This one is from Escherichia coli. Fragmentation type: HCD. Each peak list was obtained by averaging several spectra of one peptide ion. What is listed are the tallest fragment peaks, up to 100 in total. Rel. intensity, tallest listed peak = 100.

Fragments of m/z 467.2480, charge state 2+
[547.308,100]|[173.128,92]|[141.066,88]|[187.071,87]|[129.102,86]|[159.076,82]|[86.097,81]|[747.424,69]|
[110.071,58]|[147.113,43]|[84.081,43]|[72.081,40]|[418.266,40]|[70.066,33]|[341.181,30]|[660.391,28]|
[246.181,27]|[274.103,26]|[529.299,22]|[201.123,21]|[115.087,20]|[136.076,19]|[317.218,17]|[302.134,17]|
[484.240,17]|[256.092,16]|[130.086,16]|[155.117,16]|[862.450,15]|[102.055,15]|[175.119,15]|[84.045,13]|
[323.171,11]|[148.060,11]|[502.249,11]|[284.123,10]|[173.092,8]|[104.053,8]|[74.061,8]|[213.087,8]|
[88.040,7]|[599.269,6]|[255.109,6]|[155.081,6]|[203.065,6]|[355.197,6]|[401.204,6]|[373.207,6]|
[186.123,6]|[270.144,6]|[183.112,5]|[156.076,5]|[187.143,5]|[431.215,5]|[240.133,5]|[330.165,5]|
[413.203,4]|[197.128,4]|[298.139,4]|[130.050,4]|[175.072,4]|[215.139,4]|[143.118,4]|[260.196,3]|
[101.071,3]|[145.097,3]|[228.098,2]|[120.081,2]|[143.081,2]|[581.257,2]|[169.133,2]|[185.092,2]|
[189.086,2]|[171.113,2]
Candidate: ADSIETAVK - 99%
Chemical formula: C39H68N10O16
Share of listed intensity explained: 65%
Bond coverage: 8 of 8
Protein: Trigger factor (tig, P0A850)
Stretches of unproven order: none
Assignments: 72.081 (imm V), 74.061 (imm T), 84.045 (imm E-18), 84.081 (imm K-17), 86.097 (imm L/I), 88.040 (imm D), 102.055 (imm E), 129.102 (y1-18), 130.086 (y1-17), 143.118 (internal AV-28), 145.097 (internal TA-28), 147.113 (y1), 155.081 (internal TA-18), 159.076 (a2), 171.113 (internal AV), 173.092 (internal TA), 175.072 (internal DS-28), 187.071 (b2), 201.123 (y4-17^2), 203.065 (internal DS), 246.181 (y2), 256.092 (b3-18), 274.103 (b3), 284.123 (internal ETA-18), 302.134 (internal ETA), 317.218 (y3), 330.165 (internal SIE), 401.204 (internal ETAV), 418.266 (y4), 431.215 (internal SIET), 529.299 (y5-18), 547.308 (y5), 599.269 (b6-18), 660.391 (y6), 747.424 (y7), 862.450 (y8)